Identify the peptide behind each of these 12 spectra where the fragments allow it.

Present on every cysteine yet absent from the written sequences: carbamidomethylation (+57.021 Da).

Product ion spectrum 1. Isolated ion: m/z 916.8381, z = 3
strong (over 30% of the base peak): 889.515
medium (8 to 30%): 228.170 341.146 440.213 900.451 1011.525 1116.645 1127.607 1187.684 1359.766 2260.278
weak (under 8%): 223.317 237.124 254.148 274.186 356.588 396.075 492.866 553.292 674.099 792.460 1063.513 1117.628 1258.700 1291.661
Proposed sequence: VKPDQVIFEAYVTAANLPLAKEGFK
Estimated confidence: 90%
Elemental formula: C129H202N30O36; Monoisotopic mass: 2747.4898 Da; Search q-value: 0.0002; Order not shown by the fragments: V1-K2, P3-A10, Y11-V12, N16-L17, L19-K25
Fragment annotation:
228.170 → b2+
341.146 → PDQ internal
440.213 → PDQV internal
792.460 → y7+
889.515 → y8+
1116.645 → y10+
1127.607 → b10+
1187.684 → y11+
1258.700 → y12+
1359.766 → y13+

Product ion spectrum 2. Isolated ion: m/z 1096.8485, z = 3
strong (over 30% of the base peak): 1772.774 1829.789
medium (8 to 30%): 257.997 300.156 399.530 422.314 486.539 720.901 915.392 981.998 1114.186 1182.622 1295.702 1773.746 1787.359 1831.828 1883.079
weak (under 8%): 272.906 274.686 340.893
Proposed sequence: EGLVEIFMEAGAIVGPPTCGACCGAHMGVLGK
Estimated confidence: 60%
Not ruled out: something unlisted, 40%
Fragment annotation:
300.156 → b3+
915.392 → y18++
1772.774 → y17+
1829.789 → y18+

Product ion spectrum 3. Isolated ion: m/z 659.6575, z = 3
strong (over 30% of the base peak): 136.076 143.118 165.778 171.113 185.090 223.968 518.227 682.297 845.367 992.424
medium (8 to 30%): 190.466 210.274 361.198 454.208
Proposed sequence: AVIAPSFADIFYNNCFK
Estimated confidence: 90%
Elemental formula: C93H133N21O25S; Monoisotopic mass: 1975.9502 Da; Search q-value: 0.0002; Order not shown by the fragments: A1-V2, I3-I10, C15-K17
Fragment annotation:
136.076 → immonium Y
143.118 → a2+
171.113 → b2+
185.090 → PS internal
454.208 → y3+
518.227 → PSFAD internal
682.297 → y5+
845.367 → y6+
992.424 → y7+

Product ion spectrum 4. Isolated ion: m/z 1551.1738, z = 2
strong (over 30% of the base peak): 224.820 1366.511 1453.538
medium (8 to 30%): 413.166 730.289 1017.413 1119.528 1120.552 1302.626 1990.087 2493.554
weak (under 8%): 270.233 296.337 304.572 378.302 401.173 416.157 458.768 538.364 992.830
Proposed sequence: VGSGFATAEIADSIESLSPDAETETSADSDE
Estimated confidence: 60%
Not ruled out: something unlisted, 40%
Fragment annotation:
413.166 → PDAE internal
1119.528 → b12+
1366.511 → y13+
1453.538 → y14+

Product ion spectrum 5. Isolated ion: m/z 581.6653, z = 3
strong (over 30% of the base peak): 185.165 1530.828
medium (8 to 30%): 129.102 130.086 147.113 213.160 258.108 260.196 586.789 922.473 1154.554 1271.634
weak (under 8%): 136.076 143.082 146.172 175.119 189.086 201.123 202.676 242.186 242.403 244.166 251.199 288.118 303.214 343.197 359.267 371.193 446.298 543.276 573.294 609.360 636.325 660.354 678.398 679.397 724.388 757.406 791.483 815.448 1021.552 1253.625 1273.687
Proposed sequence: LVSEAIRIHDYSVLK
Estimated confidence: 99%
Elemental formula: C79H131N21O23; Monoisotopic mass: 1741.9727 Da; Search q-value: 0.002; Order not shown by the fragments: S3-H9
Fragment annotation:
129.102 → y1-H2O+
130.086 → y1-NH3+
136.076 → immonium Y
147.113 → y1+
185.165 → a2+
213.160 → b2+
242.186 → y2-H2O+
260.196 → y2+
288.118 → SEA internal
359.267 → y3+
446.298 → y4+
609.360 → y5+
724.388 → y6+
757.406 → y13-NH3++
815.448 → y14++
1530.828 → y13+

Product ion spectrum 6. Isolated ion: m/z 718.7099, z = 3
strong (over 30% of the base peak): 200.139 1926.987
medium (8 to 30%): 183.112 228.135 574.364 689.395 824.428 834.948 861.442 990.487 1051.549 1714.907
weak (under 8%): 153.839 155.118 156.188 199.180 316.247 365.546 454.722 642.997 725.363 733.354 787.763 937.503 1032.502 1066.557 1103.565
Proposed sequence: NLPDGRVEAVIEGDDATVRK
Estimated confidence: 90%
Elemental formula: C90H152N28O33; Monoisotopic mass: 2153.1077 Da; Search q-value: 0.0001; Order not shown by the fragments: N1-L2, P3-D4, G5-V10, G13-D14, A16-K20
Fragment annotation:
200.139 → a2+
228.135 → b2+
574.364 → y5+
642.997 → y18+++
689.395 → y6+
861.442 → y8+
990.487 → y9+
1051.549 → b10+
1103.565 → y10+
1714.907 → y16+
1926.987 → y18+

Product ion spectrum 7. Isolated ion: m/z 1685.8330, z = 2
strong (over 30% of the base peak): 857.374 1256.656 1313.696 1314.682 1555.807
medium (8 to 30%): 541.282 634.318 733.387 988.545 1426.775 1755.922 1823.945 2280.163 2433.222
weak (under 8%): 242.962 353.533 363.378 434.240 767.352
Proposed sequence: AYPSGLWSNDPIDAQTVEIGPGNAAIVEATWK
Estimated confidence: 90%
Elemental formula: C152H228N38O49; Monoisotopic mass: 3369.6517 Da; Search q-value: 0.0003; Order not shown by the fragments: A1-D10, P11-Q15, T16-V17, P21-N23, A24-I26, E28-A29, T30-K32
Fragment annotation:
434.240 → y3+
634.318 → y5+
733.387 → y6+
988.545 → y9+
1256.656 → y12+
1313.696 → y13+
1426.775 → y14+
1555.807 → y15+
1755.922 → y17+
2280.163 → y22+

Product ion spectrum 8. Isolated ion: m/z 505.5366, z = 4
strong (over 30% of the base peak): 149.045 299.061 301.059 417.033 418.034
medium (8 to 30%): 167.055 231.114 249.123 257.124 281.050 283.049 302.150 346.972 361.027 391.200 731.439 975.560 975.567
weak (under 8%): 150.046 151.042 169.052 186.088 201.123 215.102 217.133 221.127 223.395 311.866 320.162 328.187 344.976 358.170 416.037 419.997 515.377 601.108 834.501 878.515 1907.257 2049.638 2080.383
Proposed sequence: FTAANVLVDLPFSEIVKR
Estimated confidence: 90%
Elemental formula: C94H151N23O26; Monoisotopic mass: 2018.1201 Da; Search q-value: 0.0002; Order not shown by the fragments: F1-T2, N5-L10, S13-E14, I15-R18
Fragment annotation:
221.127 → a2+
231.114 → b2-H2O+
249.123 → b2+
302.150 → b3-H2O+
320.162 → b3+
391.200 → b4+
515.377 → y4+
731.439 → y6+
878.515 → y7+
975.560 → y8+

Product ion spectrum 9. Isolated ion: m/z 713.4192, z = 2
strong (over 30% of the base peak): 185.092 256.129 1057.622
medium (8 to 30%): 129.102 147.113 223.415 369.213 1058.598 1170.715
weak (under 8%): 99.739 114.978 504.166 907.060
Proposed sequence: [Acetyl]-AAAIDELKALLQK
Estimated confidence: 90%
Elemental formula: C64H112N16O20; Monoisotopic mass: 1424.8239 Da; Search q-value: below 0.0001; Order not shown by the fragments: A1-A2, D5-Q12
Fragment annotation:
129.102 → y1-H2O+
147.113 → y1+
185.092 → b2+
256.129 → b3+
369.213 → b4+
1057.622 → y9+
1170.715 → y10+

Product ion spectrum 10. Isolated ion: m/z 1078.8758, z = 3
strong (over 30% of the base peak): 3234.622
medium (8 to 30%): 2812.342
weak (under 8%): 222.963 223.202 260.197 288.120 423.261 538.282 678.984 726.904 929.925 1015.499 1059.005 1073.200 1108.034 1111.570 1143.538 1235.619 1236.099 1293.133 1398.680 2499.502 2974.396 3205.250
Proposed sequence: TLDDALRNDESEEVRDSAVVALANLDYIK
Estimated confidence: 90%
Elemental formula: C137H224N38O52; Monoisotopic mass: 3233.6052 Da; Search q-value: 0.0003; Order not shown by the fragments: T1-E10, S11-D16, S17-V20, A21-A23, N24-L25, I28-K29
Fragment annotation:
260.197 → y2+
423.261 → y3+
538.282 → y4+
929.925 → b16++
1073.200 → precursor-NH3+++
1108.034 → b20++
1143.538 → b10+
1235.619 → b23++
2812.342 → b26+
3234.622 → precursor+

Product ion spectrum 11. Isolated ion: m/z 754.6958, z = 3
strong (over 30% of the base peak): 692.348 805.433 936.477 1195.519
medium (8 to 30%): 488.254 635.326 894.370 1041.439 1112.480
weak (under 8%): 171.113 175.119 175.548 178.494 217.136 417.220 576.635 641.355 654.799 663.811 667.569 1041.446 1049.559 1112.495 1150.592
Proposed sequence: HVHEFEDFATLMLGFANQR
Estimated confidence: 99%
Elemental formula: C102H148N28O29S; Monoisotopic mass: 2261.0688 Da; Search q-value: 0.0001; Order not shown by the fragments: H1-D7, N17-Q18
Fragment annotation:
171.113 → LG internal
175.119 → y1+
417.220 → y3+
488.254 → y4+
635.326 → y5+
654.799 → b11-H2O++
663.811 → b11++
692.348 → y6+
805.433 → y7+
894.370 → b7+
936.477 → y8+
1041.439 → b8+
1049.559 → y9+
1112.480 → b9+
1150.592 → y10+
1195.519 → b10-H2O+

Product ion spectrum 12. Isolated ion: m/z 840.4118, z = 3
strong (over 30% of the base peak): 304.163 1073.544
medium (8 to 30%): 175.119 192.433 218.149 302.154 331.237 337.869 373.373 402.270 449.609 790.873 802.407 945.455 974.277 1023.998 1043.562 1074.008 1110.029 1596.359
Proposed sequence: GIMATGVEHTNPTHGTLAGAIADER
Estimated confidence: 90%
Elemental formula: C105H171N33O37S; Monoisotopic mass: 2518.2234 Da; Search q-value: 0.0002; Order not shown by the fragments: G1-M3, T5-V7, E8-H14, G15-L17, A18-D23
Fragment annotation:
175.119 → y1+
302.154 → b3+
304.163 → y2+
802.407 → y8+
945.455 → y18++
1073.544 → y11+
1074.008 → y21++

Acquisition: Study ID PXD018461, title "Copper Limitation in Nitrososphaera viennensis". Organism: Nitrososphaera viennensis EN76. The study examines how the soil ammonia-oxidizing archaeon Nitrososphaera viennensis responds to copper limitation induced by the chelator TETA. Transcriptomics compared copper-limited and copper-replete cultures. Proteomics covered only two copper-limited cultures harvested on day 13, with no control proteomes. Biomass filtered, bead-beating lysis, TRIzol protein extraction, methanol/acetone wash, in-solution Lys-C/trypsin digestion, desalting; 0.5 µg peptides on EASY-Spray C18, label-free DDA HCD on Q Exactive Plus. The protease used was trypsin. What were the spectra measured on? Q Exactive Plus. Peaks come from MaxQuant's processed lists, in which most multiply charged fragments are given as 1+.